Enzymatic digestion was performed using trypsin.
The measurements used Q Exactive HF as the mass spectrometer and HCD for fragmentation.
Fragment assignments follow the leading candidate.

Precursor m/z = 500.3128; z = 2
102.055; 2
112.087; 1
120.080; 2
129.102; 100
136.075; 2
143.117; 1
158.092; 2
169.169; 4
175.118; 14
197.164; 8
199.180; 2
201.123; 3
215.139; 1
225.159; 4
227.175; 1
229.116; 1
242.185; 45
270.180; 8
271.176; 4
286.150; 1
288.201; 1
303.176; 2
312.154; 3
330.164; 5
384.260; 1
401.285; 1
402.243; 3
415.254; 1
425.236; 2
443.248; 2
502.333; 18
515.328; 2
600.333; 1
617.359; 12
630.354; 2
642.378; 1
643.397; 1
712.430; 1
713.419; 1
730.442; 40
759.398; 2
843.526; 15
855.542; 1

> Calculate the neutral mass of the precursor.
The neutral mass is 998.611 Da, from (m/z − 1.00728) × 2.

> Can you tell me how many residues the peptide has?
8 residues long.

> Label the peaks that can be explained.
175.12: y1, 288.20: y2, 401.29: y3, 502.33: y4, 617.36: y5, 730.44: y6, 843.53: y7, 270.18: b2, 158.09: y1-NH3, 271.18: y2-NH3, 384.26: y3-NH3, 600.33: y5-NH3, 713.42: y6-NH3, 129.10: a1, 242.19: a2, 199.18: internal LL-CO, 201.12: internal LD-CO, 215.14: internal TL, 227.18: internal LL, 229.12: internal LD, 312.15: internal LDT-H2O, 330.16: internal LDT, 443.25: internal LLDT, 112.09: imm. R-NH3

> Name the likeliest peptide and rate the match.
1) (+57.02)-VLLDTLLR, 90%

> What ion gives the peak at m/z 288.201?
m/z: 288.201 | Ion: y2 | Description: the last 2 residues (LR), charge 1+

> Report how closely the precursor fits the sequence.
The calculated m/z comes out at 500.3135, for an error of -1.4 ppm.

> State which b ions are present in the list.
b2.